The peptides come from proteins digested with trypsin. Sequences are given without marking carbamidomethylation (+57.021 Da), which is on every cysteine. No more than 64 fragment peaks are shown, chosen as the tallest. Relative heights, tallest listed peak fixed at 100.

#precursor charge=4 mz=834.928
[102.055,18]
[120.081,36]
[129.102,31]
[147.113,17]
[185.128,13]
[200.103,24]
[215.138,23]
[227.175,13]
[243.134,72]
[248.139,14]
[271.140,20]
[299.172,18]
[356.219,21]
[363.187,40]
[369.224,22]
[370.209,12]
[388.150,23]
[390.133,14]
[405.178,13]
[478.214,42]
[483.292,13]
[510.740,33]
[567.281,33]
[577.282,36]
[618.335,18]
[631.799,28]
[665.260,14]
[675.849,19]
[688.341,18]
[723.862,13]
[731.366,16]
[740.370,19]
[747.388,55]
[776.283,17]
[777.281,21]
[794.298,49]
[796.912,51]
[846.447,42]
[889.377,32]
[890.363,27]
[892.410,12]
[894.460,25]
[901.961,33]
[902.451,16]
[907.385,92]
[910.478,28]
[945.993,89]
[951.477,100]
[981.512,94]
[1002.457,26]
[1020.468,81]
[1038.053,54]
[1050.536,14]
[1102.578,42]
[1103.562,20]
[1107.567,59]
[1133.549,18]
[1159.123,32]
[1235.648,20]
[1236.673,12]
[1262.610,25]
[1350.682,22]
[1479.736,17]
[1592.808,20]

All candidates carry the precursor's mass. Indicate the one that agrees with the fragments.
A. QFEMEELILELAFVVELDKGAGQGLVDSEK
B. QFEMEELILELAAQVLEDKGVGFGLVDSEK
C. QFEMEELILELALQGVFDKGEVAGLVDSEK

B

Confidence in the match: very high
Peak labels: 102.06 -> imm(E), 120.08 -> imm(F), 129.10 -> y1-H2O, 147.11 -> y1, 185.13 -> int(LA), 200.10 -> int(AQ), 215.14 -> int(EL-CO), 227.18 -> int(LI), 243.13 -> int(EL), 248.14 -> a2, 271.14 -> int(AAQ), 299.17 -> int(AQV), 356.22 -> int(ELI), 363.19 -> y3, 370.21 -> int(AAQV), 388.15 -> b3-NH3, 390.13 -> int(EME), 405.18 -> b3, 478.21 -> y4, 577.28 -> y5, 618.34 -> y12++, 665.26 -> b5, 675.85 -> y13++, 731.37 -> y14-H2O++, 740.37 -> y14++, 747.39 -> y7, 776.28 -> b6-H2O, 777.28 -> b6-NH3, 794.30 -> b6, 796.91 -> y15++, 846.45 -> y16++, 889.38 -> b7-H2O, 890.36 -> b7-NH3, 894.46 -> y8, 901.96 -> y17-NH3++, 907.39 -> b7, 910.48 -> y17++, 945.99 -> y18++, 951.48 -> y9, 981.51 -> y19++, 1002.46 -> b8-H2O, 1020.47 -> b8, 1038.05 -> y20++, 1050.54 -> y10, 1102.58 -> y21++, 1107.57 -> y11, 1133.55 -> b9, 1159.12 -> y22++, 1350.68 -> y13, 1479.74 -> y14, 1592.81 -> y15